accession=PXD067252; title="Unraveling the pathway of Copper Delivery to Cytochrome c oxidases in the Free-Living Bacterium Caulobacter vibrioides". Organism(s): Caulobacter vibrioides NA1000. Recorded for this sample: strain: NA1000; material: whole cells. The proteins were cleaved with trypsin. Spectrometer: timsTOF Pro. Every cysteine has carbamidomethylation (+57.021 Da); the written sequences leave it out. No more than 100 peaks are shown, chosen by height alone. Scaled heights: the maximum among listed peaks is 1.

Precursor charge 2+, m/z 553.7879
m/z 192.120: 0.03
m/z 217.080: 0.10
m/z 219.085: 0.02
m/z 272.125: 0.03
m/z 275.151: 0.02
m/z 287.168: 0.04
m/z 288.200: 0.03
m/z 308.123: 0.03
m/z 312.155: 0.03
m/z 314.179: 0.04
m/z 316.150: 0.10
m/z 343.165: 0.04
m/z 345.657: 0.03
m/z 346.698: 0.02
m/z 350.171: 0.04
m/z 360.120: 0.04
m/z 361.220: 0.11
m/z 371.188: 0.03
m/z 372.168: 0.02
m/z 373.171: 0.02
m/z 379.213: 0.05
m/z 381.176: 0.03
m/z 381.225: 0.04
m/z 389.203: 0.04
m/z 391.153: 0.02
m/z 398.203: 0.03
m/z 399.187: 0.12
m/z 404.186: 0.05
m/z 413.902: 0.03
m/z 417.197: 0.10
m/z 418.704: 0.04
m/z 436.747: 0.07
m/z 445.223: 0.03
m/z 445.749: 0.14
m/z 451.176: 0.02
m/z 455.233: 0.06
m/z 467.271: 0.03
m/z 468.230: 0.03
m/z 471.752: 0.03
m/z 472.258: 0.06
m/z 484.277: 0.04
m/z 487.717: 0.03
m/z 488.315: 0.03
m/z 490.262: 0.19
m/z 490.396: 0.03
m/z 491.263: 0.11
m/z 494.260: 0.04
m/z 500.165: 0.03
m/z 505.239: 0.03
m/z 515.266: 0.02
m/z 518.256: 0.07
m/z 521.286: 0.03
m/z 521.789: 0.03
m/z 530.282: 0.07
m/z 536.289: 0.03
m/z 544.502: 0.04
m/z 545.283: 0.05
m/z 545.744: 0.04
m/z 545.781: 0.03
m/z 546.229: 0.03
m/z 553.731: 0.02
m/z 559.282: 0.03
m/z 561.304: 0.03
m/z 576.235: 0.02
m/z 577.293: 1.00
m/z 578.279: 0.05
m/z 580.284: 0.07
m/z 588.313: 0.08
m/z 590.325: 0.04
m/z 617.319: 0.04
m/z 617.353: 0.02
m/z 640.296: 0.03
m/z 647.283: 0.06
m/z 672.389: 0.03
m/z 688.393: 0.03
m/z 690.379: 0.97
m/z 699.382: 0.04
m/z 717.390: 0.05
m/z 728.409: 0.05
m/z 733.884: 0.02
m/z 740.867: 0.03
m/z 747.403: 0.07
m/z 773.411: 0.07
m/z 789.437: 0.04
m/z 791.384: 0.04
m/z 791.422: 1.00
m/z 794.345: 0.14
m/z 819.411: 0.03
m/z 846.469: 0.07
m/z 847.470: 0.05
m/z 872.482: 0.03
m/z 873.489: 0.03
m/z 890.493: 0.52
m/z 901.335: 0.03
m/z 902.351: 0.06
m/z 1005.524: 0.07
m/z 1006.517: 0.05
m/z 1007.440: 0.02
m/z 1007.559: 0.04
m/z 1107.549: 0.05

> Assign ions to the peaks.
[(361.220, "y3"), (490.262, "y4"), (577.293, "y5"), (690.379, "y6"), (791.422, "y7"), (890.493, "y8"), (445.749, "y8++"), (1005.524, "y9"), (217.080, "b2"), (316.150, "b3"), (417.197, "b4"), (530.282, "b5"), (617.319, "b6"), (472.258, "y4-H2O"), (559.282, "y5-H2O"), (773.411, "y7-H2O"), (872.482, "y8-H2O"), (436.747, "y8-H2O++"), (494.260, "y9-H2O++"), (399.187, "b4-H2O"), (389.203, "a4"), (545.283, "parent-NH3++"), (491.263, "y4 M+1"), (545.781, "parent-NH3++ M+1"), (873.489, "y8-H2O M+1")]

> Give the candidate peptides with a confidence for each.
TDVTLSESVR
Match confidence: near certain

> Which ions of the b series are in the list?
b2, b3, b4, b5 and b6.

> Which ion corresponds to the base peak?
The identity of the m/z 791.422 peak is y7: the last 7 residues (TLSESVR), charge 1+.